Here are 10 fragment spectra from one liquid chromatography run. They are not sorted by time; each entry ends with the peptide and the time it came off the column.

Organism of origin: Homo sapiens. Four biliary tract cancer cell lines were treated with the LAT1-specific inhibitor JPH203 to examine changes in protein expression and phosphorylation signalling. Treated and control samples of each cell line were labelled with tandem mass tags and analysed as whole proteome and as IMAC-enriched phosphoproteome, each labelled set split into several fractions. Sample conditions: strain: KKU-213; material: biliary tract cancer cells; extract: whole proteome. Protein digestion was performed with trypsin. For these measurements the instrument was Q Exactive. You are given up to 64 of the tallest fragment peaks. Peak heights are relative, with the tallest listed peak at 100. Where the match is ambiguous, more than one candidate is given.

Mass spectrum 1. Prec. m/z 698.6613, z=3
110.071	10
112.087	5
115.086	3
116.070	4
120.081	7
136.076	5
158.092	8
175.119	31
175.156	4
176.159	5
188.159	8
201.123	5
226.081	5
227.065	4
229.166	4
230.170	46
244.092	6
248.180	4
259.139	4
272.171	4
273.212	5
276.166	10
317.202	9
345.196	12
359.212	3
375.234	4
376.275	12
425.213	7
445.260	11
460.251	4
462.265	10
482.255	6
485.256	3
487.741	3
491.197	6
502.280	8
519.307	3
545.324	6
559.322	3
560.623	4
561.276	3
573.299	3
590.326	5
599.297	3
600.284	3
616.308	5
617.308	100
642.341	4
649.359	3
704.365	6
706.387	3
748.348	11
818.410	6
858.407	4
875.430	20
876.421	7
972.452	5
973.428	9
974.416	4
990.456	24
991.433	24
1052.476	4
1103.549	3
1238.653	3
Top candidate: [TMT6plex]-SQGDMQDLN[Deamidated]GNNQSVTR
Certainty: almost certain, 99%
Marked peaks: 112.087 (immonium R-NH3) | 158.092 (y1-NH3) | 175.119 (y1) | 201.123 (VT internal) | 230.170 (whole tag) | 244.092 (QD internal) | 259.139 (y2-NH3) | 276.166 (y2) | 317.202 (b1) | 375.234 (y3) | 445.260 (b2) | 462.265 (y4) | 485.256 (b3-NH3) | 502.280 (b3) | 573.299 (y5-NH3) | 590.326 (y5) | 599.297 (b4-H2O) | 600.284 (b4-NH3) | 617.308 (b4) | 704.365 (y6) | 748.348 (b5) | 818.410 (y7) | 875.430 (y8) | 972.452 (y9-H2O) | 973.428 (b7-H2O) | 974.416 (b7-NH3) | 990.456 (y9) | 991.433 (b7) | 1103.549 (y10)
RT: 59.9 min

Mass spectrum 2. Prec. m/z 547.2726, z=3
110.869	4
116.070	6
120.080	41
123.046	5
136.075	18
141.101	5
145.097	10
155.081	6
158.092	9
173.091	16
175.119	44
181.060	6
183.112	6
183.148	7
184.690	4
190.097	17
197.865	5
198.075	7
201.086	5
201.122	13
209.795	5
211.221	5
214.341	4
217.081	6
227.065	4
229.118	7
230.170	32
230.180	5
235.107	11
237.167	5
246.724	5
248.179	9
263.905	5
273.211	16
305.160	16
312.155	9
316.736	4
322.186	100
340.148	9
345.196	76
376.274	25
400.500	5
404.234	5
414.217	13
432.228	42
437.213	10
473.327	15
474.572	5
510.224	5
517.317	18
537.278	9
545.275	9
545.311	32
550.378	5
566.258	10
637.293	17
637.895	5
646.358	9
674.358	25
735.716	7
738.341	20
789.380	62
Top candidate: [TMT6plex]-N[Deamidated]SLEDLTAEDFR
Certainty: almost certain, 99%
Marked peaks: 120.080 (immonium F) | 145.097 (TA-CO internal) | 155.081 (TA-H2O internal) | 158.092 (y1-NH3) | 173.091 (TA internal) | 175.119 (y1) | 183.112 (SL-H2O internal) | 201.086 (AE internal) | 201.122 (SL internal) | 229.118 (DL internal) | 230.170 (whole tag) | 305.160 (y2-NH3) | 322.186 (y2) | 345.196 (b1) | 404.234 (a2) | 414.217 (b2-H2O) | 432.228 (b2) | 437.213 (y3) | 517.317 (a3) | 545.311 (b3) | 566.258 (y4) | 637.293 (y5) | 646.358 (a4) | 674.358 (b4) | 738.341 (y6) | 789.380 (b5)
RT: 105.0 min

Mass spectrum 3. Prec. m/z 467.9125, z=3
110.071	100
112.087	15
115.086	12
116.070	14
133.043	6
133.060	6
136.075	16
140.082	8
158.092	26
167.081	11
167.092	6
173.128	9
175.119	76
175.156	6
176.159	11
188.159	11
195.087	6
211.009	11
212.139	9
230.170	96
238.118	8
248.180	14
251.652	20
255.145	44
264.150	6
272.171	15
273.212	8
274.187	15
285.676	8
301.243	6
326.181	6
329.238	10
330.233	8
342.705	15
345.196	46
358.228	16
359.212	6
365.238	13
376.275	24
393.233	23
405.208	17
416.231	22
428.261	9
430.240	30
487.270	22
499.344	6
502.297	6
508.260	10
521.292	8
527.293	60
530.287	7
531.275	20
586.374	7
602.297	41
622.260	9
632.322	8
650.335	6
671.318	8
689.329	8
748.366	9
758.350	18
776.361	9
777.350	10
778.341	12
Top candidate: [TMT6plex]-N[Deamidated]AADSSVPSAPR
Certainty: almost certain, 99%
Marked peaks: 112.087 (immonium R-NH3) | 158.092 (y1-NH3) | 175.119 (y1) | 230.170 (whole tag) | 255.145 (y2-NH3) | 264.150 (y5^2) | 272.171 (y2) | 326.181 (y3-NH3) | 345.196 (b1) | 416.231 (b2) | 430.240 (y4) | 487.270 (b3) | 527.293 (y5) | 602.297 (b4) | 671.318 (b5-H2O) | 689.329 (b5) | 748.366 (a6) | 758.350 (b6-H2O) | 776.361 (b6)
RT: 52.8 min

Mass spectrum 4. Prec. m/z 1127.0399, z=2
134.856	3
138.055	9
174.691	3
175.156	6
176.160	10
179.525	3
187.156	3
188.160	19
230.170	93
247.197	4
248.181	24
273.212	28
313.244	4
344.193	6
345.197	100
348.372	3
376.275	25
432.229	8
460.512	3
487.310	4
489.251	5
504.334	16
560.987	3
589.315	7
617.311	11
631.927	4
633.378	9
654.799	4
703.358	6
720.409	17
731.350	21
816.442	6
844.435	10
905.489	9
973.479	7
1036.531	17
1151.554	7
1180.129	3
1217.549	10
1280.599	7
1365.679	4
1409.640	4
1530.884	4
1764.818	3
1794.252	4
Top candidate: [TMT6plex]-N[Deamidated]SGQNLEEDMGQSEQK[TMT6plex]
Certainty: almost certain, 99%
Marked peaks: 230.170 (whole tag) | 345.197 (b1) | 376.275 (y1) | 432.229 (b2) | 487.310 (y2-NH3) | 489.251 (b3) | 504.334 (y2) | 589.315 (a4) | 617.311 (b4) | 633.378 (y3) | 703.358 (a5) | 720.409 (y4) | 731.350 (b5) | 816.442 (a6) | 844.435 (b6) | 905.489 (y6) | 973.479 (b7) | 1036.531 (y7) | 1151.554 (y8) | 1217.549 (b9) | 1280.599 (y9) | 1409.640 (y10) | 1764.818 (y13)
RT: 76.9 min

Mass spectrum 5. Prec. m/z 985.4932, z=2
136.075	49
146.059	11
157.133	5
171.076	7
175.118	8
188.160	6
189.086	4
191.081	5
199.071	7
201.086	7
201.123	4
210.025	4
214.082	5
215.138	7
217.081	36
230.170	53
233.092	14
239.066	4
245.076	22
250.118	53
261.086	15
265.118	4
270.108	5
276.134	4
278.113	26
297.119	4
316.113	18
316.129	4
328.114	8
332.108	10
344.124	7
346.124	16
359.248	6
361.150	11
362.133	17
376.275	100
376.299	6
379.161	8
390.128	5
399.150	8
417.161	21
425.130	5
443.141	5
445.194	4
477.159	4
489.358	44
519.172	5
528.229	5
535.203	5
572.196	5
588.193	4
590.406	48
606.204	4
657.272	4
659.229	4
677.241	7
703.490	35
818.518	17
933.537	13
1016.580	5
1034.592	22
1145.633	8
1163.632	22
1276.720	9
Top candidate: NYTDEAIETDDLTIK[TMT6plex]
Certainty: almost certain, 99%
Marked peaks: 136.075 (immonium Y) | 189.086 (TD-CO internal) | 199.071 (TD-H2O internal) | 201.086 (EA internal) | 215.138 (LT internal) | 217.081 (TD internal) | 230.170 (whole tag) | 245.076 (DE internal) | 250.118 (a2) | 261.086 (b2-NH3) | 265.118 (YT internal) | 278.113 (b2) | 316.113 (DEA internal) | 328.114 (TDE-H2O internal) | 332.108 (TDD internal) | 346.124 (TDE internal) | 359.248 (y1-NH3) | 361.150 (b3-H2O) | 362.133 (b3-NH3) | 376.275 (y1) | 379.161 (b3) | 417.161 (TDEA internal) | 445.194 (TDDL internal) | 477.159 (b4-NH3) | 489.358 (y2) | 590.406 (y3) | 606.204 (b5-NH3) | 677.241 (b6-NH3) | 703.490 (y4) | 818.518 (y5) | 933.537 (y6) | 1016.580 (y7-H2O) | 1034.592 (y7) | 1145.633 (y8-H2O) | 1163.632 (y8) | 1276.720 (y9)
RT: 96.7 min

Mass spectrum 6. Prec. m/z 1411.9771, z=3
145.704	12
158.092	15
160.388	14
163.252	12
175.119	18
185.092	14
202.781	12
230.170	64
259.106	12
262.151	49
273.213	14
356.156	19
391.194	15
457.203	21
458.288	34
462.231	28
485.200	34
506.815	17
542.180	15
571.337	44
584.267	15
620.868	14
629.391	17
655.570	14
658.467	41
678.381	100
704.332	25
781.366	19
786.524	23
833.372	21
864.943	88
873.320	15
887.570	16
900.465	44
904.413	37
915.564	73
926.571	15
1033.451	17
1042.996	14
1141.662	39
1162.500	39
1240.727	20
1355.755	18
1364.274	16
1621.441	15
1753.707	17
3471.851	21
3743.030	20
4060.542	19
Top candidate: [TMT6plex]-AK[TMT6plex]QEPEVN[Deamidated]GGSGDAVPSGNEVSENMEEEAENQAESR
Certainty: almost certain, 99%
Marked peaks: 158.092 (y1-NH3) | 175.119 (y1) | 185.092 (PS internal) | 230.170 (whole tag) | 259.106 (SGN internal) | 262.151 (y2) | 273.213 (a1) | 356.156 (PSGN internal) | 391.194 (y3) | 458.288 (b4^2) | 462.231 (y4) | 485.200 (PSGNE internal) | 506.815 (b5^2) | 571.337 (b6^2) | 584.267 (PSGNEV internal) | 620.868 (b7^2) | 658.467 (b2) | 678.381 (b8^2) | 704.332 (y6) | 786.524 (b3) | 833.372 (y7) | 864.943 (b13^2) | 887.570 (a4) | 900.465 (b14^2) | 904.413 (y8) | 915.564 (b4) | 1033.451 (y9) | 1141.662 (b6) | 1162.500 (y10) | 1240.727 (b7) | 1355.755 (b8)
RT: 93.9 min

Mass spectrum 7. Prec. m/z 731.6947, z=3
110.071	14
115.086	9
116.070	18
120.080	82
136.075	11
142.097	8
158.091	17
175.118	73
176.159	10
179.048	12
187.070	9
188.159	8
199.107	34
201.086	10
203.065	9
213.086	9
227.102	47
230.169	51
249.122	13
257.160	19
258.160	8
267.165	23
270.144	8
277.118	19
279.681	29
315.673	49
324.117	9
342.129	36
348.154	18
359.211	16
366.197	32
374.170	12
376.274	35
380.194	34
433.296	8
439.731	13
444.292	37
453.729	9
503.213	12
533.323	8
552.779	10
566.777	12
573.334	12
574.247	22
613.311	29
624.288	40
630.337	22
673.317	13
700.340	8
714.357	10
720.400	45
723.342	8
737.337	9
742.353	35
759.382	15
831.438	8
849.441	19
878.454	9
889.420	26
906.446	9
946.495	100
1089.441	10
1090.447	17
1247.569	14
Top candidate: [TMT6plex]-ERN[Deamidated]EFPEDPEFEAVVR
Certainty: almost certain, 99%
Marked peaks: 120.080 (immonium F) | 158.091 (y1-NH3) | 175.118 (y1) | 199.107 (PE-CO internal) | 201.086 (EA internal) | 213.086 (DP internal) | 227.102 (PE internal) | 230.169 (whole tag) | 249.122 (EF-CO internal) | 257.160 (y2-NH3) | 258.160 (b2^2) | 277.118 (EF internal) | 315.673 (b3^2) | 324.117 (PED-H2O internal) | 342.129 (PED internal) | 348.154 (FEA internal) | 359.211 (b1) | 374.170 (EFP internal) | 380.194 (b4^2) | 444.292 (y4) | 453.729 (b5^2) | 503.213 (EFPE internal) | 566.777 (b7^2) | 573.334 (y5) | 574.247 (PEFEA internal) | 613.311 (b3-NH3) | 624.288 (b8^2) | 630.337 (b3) | 673.317 (PEFEAV internal) | 720.400 (y6) | 737.337 (b10^2) | 742.353 (b4-NH3) | 759.382 (b4) | 831.438 (y7-H2O) | 849.441 (y7) | 878.454 (a5) | 889.420 (b5-NH3) | 906.446 (b5) | 946.495 (y8) | 1247.569 (b8)
RT: 98.0 min

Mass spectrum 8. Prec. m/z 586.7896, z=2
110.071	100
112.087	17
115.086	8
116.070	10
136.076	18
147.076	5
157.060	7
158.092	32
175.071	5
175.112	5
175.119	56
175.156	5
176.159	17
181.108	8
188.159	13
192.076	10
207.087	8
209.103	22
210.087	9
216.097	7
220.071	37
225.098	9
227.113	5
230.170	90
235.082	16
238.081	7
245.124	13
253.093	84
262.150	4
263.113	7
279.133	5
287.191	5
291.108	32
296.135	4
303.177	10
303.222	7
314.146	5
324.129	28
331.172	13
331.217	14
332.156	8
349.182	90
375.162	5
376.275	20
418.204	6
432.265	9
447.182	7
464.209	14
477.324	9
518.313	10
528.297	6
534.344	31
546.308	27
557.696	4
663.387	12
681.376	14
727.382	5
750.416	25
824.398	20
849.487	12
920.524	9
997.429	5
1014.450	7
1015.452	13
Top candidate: [TMT6plex]-TTNYN[Deamidated]SSR
Certainty: almost certain, 99%
Marked peaks: 112.087 (immonium R-NH3) | 136.076 (immonium Y) | 158.092 (y1-NH3) | 175.119 (y1) | 230.170 (whole tag) | 245.124 (y2-NH3) | 262.150 (y2) | 303.222 (a1) | 331.172 (y3-H2O) | 331.217 (b1) | 332.156 (y3-NH3) | 349.182 (y3) | 432.265 (b2) | 447.182 (y4-NH3) | 464.209 (y4) | 518.313 (a3) | 528.297 (b3-H2O) | 546.308 (b3) | 824.398 (b5)
RT: 36.5 min

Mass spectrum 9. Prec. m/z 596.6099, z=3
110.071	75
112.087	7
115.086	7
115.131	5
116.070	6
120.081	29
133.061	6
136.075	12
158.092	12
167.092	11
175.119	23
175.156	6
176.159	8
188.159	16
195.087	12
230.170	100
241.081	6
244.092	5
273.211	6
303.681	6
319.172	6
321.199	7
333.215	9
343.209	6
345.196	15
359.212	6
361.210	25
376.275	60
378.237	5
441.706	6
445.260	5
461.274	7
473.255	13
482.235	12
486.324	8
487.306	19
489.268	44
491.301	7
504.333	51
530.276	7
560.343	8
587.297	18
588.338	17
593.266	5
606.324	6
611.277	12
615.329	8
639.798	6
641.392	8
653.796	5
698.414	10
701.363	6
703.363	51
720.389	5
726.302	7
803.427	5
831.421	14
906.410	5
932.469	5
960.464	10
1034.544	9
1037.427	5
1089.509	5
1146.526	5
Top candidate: [TMT6plex]-DQGGFGDRN[Deamidated]EYGSR
Certainty: almost certain, 99%
Marked peaks: 112.087 (immonium R-NH3) | 120.081 (immonium F) | 136.075 (immonium Y) | 158.092 (y1-NH3) | 175.119 (y1) | 230.170 (whole tag) | 319.172 (y3) | 345.196 (b1) | 441.706 (y7^2) | 445.260 (a2) | 473.255 (b2) | 482.235 (y4) | 530.276 (b3) | 587.297 (b4) | 593.266 (y5-H2O) | 611.277 (y5) | 653.796 (b10^2) | 726.302 (y6) | 906.410 (b7) | 1037.427 (y9-NH3)
RT: 51.9 min

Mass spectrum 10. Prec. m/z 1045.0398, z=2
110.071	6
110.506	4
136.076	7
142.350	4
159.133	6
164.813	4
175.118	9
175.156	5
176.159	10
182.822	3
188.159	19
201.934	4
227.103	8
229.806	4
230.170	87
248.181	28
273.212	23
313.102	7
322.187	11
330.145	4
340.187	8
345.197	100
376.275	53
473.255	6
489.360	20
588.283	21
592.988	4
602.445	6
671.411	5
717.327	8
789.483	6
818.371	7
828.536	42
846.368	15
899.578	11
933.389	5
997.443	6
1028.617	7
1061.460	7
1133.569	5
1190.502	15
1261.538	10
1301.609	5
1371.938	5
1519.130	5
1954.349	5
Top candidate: [TMT6plex]-N[Deamidated]QDEESQEAPELLK[TMT6plex]
Certainty: almost certain, 99%
Marked peaks: 227.103 (PE internal) | 230.170 (whole tag) | 340.187 (PEL internal) | 345.197 (b1) | 376.275 (y1) | 473.255 (b2) | 489.360 (y2) | 588.283 (b3) | 602.445 (y3) | 717.327 (b4) | 818.371 (a5) | 828.536 (y5) | 846.368 (b5) | 899.578 (y6) | 933.389 (b6) | 1028.617 (y7) | 1061.460 (b7) | 1190.502 (b8) | 1261.538 (b9)
RT: 86.4 min